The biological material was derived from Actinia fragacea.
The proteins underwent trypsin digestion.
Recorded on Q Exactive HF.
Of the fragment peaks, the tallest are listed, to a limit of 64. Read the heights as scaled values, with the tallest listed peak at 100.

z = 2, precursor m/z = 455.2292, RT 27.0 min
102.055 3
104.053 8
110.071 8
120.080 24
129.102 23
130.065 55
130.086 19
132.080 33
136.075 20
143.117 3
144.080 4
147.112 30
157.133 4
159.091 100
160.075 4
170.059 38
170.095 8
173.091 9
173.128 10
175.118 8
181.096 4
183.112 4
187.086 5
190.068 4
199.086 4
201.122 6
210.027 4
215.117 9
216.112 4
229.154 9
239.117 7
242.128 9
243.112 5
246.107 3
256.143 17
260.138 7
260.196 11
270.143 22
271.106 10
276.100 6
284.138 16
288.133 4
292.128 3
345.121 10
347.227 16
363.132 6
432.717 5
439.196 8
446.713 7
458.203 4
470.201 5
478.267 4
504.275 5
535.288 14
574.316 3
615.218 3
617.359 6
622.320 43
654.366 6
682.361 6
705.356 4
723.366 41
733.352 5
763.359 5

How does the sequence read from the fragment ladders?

With m/z 455.2292 and charge 2+, the precursor has a neutral mass of 908.444 Da.

y ladder, starting at 19.018 for water plus a proton, read from the C-terminus:
y1 147.112: +128.094 = K
y2 260.196: +113.084 = L/I
y3 347.227: +87.031 = S
y4 478.267: +131.040 = M
y5 535.288: +57.021 = G
y6 622.320: +87.032 = S
y7 723.366: +101.046 = T
From the end of the y ladder to the whole peptide (MH+): 186.09 = W

Match: WTSGMSIK, calculated mass 908.443 Da. Telling L from I takes more than these masses.

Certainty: 99%
Peak identities:
159.091: imm(W)
622.320: y6
723.366: y7
147.112: y1
129.102: y1-H2O
130.086: y1-NH3
347.227: y3
535.288: y5
260.196: y2
104.053: imm(M)
260.138: a2
446.713: precursor-NH3^2
363.132: int SGMS
276.100: int SGM
705.356: y7-H2O
478.267: y4
288.133: b2
246.107: int TSG